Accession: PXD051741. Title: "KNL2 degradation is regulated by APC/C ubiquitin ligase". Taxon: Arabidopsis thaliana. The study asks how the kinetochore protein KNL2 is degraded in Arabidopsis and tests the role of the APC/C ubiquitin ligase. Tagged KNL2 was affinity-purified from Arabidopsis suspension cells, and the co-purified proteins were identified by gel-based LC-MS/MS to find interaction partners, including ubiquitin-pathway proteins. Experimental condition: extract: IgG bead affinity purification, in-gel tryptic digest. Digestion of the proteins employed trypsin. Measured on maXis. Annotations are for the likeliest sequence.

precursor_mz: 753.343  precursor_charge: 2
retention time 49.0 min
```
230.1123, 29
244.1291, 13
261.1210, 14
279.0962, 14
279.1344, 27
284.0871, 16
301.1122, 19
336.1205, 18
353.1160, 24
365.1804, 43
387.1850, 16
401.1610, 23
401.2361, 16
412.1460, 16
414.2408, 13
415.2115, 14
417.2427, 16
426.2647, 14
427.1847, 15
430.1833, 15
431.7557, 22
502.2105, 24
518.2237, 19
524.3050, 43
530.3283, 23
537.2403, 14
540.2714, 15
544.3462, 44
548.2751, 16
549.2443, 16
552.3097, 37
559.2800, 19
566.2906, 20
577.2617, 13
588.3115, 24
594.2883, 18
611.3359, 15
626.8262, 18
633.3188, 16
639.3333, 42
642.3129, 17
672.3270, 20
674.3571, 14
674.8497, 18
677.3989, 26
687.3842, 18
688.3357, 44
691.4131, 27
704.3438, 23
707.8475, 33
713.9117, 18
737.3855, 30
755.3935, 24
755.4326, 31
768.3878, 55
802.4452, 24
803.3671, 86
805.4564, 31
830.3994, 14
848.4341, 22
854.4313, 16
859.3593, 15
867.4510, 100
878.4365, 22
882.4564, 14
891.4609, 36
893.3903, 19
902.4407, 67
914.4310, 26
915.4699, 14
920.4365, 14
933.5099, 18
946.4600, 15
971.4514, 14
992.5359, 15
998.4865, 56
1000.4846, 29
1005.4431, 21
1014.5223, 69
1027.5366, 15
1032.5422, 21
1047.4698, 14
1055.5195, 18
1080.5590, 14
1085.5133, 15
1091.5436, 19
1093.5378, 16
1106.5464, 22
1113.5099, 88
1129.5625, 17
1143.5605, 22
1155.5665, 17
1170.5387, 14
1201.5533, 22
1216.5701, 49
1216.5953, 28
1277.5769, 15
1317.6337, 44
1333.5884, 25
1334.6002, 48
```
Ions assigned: y4 at 524.3050; y5 +D at 639.3333; y7 +DL at 867.4510; y8 +M at 998.4865; y9 +D at 1113.5099; y11 +GY at 1333.5884; b3 +TAG at 230.1123
Sequence: TAGYDMDLDTYIK
Estimated probability: 99%
PTMs: none | Share of listed intensity explained: 15% | Backbone bonds with an ion: 7 of 12 | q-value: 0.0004 | Neutral mass: 1504.671 Da